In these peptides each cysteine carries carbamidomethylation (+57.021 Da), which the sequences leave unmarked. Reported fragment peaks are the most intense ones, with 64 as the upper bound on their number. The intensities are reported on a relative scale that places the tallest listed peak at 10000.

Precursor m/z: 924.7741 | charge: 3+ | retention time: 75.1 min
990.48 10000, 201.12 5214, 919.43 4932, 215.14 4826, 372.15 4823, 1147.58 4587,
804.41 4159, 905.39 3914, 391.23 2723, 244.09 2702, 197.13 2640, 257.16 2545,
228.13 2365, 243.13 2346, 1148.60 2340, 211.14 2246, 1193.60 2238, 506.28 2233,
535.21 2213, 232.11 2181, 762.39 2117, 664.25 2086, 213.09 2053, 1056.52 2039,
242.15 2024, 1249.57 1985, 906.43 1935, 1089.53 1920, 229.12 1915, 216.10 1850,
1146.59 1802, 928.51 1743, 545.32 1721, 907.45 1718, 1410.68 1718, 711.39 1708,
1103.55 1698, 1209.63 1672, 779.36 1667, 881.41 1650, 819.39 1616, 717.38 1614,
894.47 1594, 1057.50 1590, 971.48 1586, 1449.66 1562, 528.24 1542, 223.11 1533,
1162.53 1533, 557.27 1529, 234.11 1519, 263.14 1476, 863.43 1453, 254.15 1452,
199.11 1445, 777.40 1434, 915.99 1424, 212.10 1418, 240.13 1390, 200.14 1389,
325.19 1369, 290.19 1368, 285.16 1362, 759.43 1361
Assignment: [Acetyl]-SNQYEQLKEFTICVADSGDVDAIK
Estimated probability: 99%
Formula: C119H186N30O44S
Monoisotopic mass: 2771.2960 Da
Error: +1.6 ppm
Bond coverage: 13 of 23
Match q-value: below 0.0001
Protein: Transaldolase (PTTT1_LOCUS7229, A0A8J9TEZ1)
Protein positions: 2-25
Residues the ladder does not order: S1-N2, Q6-L7, K8-E9, F10-I12, G18-D19, V20-K24
Explained peaks: 545.32 y5; 717.38 y7; 804.41 y8; 919.43 y9; 990.48 y10; 1089.53 y11; 1249.57 y12; 244.09 b2; 372.15 b3; 535.21 b4; 664.25 b5; 905.39 b7; 1162.53 b9; 216.10 a2

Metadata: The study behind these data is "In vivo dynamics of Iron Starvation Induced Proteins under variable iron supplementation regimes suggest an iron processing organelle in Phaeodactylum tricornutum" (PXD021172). Organism of origin: Phaeodactylum tricornutum. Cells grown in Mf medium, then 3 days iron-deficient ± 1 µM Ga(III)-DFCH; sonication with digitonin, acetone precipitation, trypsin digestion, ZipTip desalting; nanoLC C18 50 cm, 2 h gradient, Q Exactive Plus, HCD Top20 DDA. Sample conditions: material: cells. The digest was prepared with trypsin. For these measurements the instrument was Q Exactive Plus.